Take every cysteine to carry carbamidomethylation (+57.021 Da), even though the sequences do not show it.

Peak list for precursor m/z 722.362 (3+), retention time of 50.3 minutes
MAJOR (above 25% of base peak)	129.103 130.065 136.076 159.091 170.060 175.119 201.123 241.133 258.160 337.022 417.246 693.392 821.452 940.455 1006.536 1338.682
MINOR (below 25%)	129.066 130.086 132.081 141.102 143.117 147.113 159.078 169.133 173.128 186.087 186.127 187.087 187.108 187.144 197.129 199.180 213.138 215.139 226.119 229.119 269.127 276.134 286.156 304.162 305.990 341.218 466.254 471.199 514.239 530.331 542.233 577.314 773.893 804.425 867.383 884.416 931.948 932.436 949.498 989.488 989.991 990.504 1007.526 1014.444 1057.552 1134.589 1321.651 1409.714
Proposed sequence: WVGFEHAGFQGQQYILER
How sure: 99%
Runners-up: none
Modifications: none
Formula: C101H141N27O27
Monoisotopic mass: 2164.0490 Da
Share of listed intensity explained: 53%
Bond coverage: 13 of 17
Source protein: Beta-crystallin A4 (CRYBA4, P53673)
Location: 54-71
Precursor neutral mass: 2164.064 Da
Termini: one end was not made by the enzyme
Ions assigned: 129.066 [internal AG], 136.076 [imm(Y)], 159.091 [imm(W)], 175.119 [y1], 186.087 [internal QG], 258.160 [a2], 276.134 [internal FQ], 286.156 [b2], 304.162 [y2], 417.246 [y3], 466.254 [y7-18^2], 471.199 [internal GFEH], 530.331 [y4], 693.392 [y5], 773.893 [y13^2], 804.425 [y6-17], 821.452 [y6], 931.948 [y16-17^2], 940.455 [y16^2], 989.991 [y17^2], 1006.536 [y8], 1134.589 [y9], 1321.651 [y11-17], 1338.682 [y11], 1409.714 [y12]

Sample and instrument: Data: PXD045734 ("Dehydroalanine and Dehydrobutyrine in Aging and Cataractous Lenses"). The sample derives from Homo sapiens. The sample: material: lens fiber cells; extract: urea-insoluble fraction; lens region: inner nucleus. The peptides result from digestion with trypsin. Fragmentation was carried out by HCD, with Q Exactive as the instrument.